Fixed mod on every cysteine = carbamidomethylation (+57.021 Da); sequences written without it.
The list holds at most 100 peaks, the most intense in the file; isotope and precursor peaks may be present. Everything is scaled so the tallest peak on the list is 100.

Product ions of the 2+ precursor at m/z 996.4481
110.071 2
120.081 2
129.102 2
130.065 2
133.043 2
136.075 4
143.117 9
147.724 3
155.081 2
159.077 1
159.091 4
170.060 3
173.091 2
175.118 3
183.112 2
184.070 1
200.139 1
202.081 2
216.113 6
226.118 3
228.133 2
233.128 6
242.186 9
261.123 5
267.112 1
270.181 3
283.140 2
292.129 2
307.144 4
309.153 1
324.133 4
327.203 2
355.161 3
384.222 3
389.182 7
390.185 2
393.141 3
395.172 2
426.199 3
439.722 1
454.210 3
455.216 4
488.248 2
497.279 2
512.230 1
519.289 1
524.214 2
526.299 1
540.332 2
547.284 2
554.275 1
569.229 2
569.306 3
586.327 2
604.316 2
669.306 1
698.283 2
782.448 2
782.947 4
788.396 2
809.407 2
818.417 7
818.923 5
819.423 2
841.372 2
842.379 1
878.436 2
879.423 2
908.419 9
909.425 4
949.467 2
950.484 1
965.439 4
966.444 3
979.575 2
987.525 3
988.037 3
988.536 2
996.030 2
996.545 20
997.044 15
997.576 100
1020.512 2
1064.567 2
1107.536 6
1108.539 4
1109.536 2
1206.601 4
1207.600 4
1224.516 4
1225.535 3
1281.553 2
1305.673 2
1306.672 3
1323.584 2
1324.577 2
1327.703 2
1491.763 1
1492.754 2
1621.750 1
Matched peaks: nothing assigned
Assignment: unassigned
Precursor neutral mass: 1990.882 Da

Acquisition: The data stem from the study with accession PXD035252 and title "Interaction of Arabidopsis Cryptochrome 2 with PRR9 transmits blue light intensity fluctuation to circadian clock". Sample species: Arabidopsis thaliana. The sample: genotype: PRR9:PRR9-GFP transgenic; material: seedlings; treatment: blue light 40 µmol m-2 s-1; time: 5 h blue light from ZT0 (ZT5); medium: MS medium with 3% sucrose; extract: GFP-Trap immunoprecipitation of PRR9-GFP, on-bead trypsin digest. Protease for the digest: trypsin. For these measurements the instrument was Orbitrap Fusion Lumos and fragmentation was done by HCD.